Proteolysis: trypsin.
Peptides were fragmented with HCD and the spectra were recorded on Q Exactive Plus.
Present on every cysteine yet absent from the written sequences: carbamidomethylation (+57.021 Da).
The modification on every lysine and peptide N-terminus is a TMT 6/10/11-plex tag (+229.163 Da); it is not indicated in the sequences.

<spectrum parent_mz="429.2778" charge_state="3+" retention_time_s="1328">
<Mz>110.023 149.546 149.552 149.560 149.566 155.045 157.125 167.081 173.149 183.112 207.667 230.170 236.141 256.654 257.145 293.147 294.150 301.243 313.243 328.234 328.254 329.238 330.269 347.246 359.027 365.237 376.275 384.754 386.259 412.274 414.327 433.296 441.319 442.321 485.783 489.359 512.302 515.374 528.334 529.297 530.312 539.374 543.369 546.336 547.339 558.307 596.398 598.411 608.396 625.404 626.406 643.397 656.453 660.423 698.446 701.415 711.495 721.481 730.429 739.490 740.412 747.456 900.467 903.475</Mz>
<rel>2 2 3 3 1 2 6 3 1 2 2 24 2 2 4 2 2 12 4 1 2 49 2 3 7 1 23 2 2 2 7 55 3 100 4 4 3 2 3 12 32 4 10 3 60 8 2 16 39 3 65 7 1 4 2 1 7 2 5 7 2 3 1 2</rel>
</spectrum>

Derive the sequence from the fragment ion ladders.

The precursor m/z of 429.2778 at charge 3+ translates to a neutral mass of 1284.812 Da.

Take water plus a proton (19.018) as the start and read the y series from the C-terminus:
y1 376.275: +357.257 = K(+229.16)
y2 433.296: +57.021 = G
y3 547.339: +114.043 = N
y4 660.423: +113.084 = L/I
y5 747.456: +87.033 = S
What remains between the final y ion and the whole peptide (MH+)? 538.36 = a stretch that the mass alone does not identify

b series, reading in from the N-terminus, initial value a proton (1.007):
b1 329.238: +328.231 = V with the terminal +229.16
b2 442.321: +113.083 = L/I
b3 539.374: +97.053 = P
b4 626.406: +87.032 = S
b5 739.490: +113.084 = L/I
From the final b ion to the whole peptide (MH+ minus water): 528.32 = a stretch that the mass alone does not identify

The matched peptide is VIPSLNGK, calculated mass 1284.817 Da. The steps do not tell L from I, so the letters chosen there are not shown by the ladders.

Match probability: 0.99
Peak identities:
- 376.275: y(1)
- 433.296: y(2)
- 547.339: y(3)
- 660.423: y(4)
- 747.456: y(5)
- 329.238: b(1)
- 442.321: b(2)
- 539.374: b(3)
- 626.406: b(4)
- 739.490: b(5)
- 530.312: y(3)-NH3
- 643.397: y(4)-NH3
- 730.429: y(5)-NH3
- 608.396: b(4)-H2O
- 721.481: b(5)-H2O
- 301.243: a(1)
- 414.327: a(2)
- 598.411: a(4)
- 711.495: a(5)
- 230.170: tag ion